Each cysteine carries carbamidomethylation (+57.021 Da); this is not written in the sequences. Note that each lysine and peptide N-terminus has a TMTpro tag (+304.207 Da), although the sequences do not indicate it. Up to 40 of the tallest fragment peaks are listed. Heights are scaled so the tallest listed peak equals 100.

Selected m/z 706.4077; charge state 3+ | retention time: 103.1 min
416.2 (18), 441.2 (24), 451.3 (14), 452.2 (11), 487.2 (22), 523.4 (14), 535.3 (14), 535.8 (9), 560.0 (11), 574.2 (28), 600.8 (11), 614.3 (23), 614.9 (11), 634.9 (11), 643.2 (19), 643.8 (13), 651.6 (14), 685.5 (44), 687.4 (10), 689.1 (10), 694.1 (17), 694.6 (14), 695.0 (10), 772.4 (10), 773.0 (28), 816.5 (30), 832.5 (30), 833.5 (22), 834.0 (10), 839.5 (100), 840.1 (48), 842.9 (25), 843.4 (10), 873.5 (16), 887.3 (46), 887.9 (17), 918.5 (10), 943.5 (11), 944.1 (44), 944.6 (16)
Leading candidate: SVLDLPTGLTELSAAIGR
Confidence in the match: 90%
Elemental formula: C87[13C]7H162N22[15N]2O30; Theoretical neutral mass: 2116.2064 Da; Precursor error: -2.4 ppm; Intensity explained: 29%; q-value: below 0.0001; Observed mass: 2116.201 Da; Residues the ladder does not order: S1-L5, P6-L9, G17-R18
Fragment ions: b15++ at 887.3; y8+ at 816.5; b5+ at 832.5; y6+ at 574.2; y5+ at 487.2; y4+ at 416.2; b10++ at 651.6; y13++ at 643.8; b9++ at 600.8; b16++ at 943.5; y7+ at 687.4; b12++ at 772.4

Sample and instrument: The sample was sourced from Streptomyces formicae. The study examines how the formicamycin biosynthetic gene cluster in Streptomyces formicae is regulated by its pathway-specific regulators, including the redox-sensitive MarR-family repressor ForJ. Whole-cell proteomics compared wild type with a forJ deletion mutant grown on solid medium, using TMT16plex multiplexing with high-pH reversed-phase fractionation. Sample details: material: whole-cell biomass; medium: SFM agar; time: 5 days growth. The protein sample was treated with trypsin for digestion. Instrument: Orbitrap Eclipse (fragmentation by CID). MS2 resolution: low (0.5 m/z tolerance).